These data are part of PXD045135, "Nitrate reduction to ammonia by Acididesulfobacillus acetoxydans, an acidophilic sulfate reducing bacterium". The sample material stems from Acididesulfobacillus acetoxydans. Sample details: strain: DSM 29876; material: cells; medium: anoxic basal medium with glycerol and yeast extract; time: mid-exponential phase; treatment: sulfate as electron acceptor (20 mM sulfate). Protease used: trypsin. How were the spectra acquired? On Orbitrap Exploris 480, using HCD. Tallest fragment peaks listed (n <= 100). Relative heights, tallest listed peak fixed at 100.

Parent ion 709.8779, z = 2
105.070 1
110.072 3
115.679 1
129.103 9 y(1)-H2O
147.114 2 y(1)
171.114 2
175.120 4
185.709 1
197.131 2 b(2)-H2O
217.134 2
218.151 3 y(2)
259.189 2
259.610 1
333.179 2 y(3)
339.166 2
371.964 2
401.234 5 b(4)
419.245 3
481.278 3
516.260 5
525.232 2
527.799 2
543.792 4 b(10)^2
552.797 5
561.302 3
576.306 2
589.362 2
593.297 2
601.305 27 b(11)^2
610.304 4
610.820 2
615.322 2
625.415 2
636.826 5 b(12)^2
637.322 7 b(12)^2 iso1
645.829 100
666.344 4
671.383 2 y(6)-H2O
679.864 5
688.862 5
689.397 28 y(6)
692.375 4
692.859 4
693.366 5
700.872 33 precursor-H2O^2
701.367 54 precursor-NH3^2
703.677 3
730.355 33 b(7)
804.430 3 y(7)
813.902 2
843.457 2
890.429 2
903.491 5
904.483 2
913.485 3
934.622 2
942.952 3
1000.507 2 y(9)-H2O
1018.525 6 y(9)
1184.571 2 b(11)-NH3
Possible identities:
* TLSVVDDSIRDAK (75%)
* TLSVDVDSIRDAK (15%)
Precursor neutral mass: 1417.741 Da